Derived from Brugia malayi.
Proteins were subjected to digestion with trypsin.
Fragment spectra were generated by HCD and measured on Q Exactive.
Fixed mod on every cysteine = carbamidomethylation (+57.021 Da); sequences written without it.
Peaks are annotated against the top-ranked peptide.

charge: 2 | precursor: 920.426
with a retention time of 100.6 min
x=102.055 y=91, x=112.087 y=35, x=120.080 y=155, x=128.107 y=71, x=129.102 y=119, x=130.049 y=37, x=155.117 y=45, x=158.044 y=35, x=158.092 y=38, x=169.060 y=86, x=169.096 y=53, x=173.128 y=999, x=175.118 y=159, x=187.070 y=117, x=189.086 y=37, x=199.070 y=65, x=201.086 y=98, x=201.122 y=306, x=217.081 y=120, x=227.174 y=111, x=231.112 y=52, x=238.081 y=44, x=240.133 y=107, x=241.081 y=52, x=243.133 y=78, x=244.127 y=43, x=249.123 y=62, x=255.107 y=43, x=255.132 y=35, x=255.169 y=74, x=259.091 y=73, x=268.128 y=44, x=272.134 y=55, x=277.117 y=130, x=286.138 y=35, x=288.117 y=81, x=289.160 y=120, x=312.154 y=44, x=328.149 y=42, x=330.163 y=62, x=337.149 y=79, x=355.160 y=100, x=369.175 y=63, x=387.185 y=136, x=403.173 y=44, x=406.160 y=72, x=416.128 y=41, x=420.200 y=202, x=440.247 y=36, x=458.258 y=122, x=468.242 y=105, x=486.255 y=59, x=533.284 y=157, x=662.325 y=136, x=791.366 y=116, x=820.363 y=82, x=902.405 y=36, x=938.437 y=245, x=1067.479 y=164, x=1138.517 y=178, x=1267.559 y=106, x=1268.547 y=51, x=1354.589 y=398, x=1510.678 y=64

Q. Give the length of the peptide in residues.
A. 16 residues.

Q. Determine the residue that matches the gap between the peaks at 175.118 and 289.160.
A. Gap of 114.042 observed, consistent with residue mass 114.043 for asparagine (N).

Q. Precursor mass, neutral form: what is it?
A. The value is 1838.837 Da, the product of (m/z − 1.00728) and 2.

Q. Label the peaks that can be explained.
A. 175.118 -> y1 +R | 289.160 -> y2 +N | 420.200 -> y3 +M | 533.284 -> y4 +I | 662.325 -> y5 +E | 791.366 -> y6 +E | 938.437 -> y7 +F | 1067.479 -> y8 +E | 1138.517 -> y9 +A | 1267.559 -> y10 +E | 1354.589 -> y11 +S | 1510.678 -> y13 +GV | 820.363 -> y14(2+) +E | 201.122 -> b2 +SI | 330.163 -> b3 +E | 387.185 -> b4 +G | 486.255 -> b5 +V | 902.405 -> b9 | 158.092 -> y1-NH3 | 272.134 -> y2-NH3 | 403.173 -> y3-NH3 | 312.154 -> b3-H2O | 369.175 -> b4-H2O | 468.242 -> b5-H2O | 173.128 -> a2 | 458.258 -> a5 | 169.060 -> EG-H2O internal | 187.070 -> EG internal | 189.086 -> SE-CO internal | 199.070 -> SE-H2O internal | 201.086 -> EA internal | 217.081 -> SE internal | 241.081 -> EE-H2O internal | 243.133 -> IE internal | 244.127 -> GVS internal | 249.123 -> EF-CO internal | 259.091 -> EE internal | 268.128 -> EGV-H2O internal | 277.117 -> EF internal | 286.138 -> EGV internal | 288.117 -> SEA internal | 406.160 -> EFE internal | 102.055 -> E immonium | 112.087 -> R-NH3 immonium | 120.080 -> F immonium

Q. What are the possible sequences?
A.
1. SIEGVSEAEFEEIMNR - firm, 99%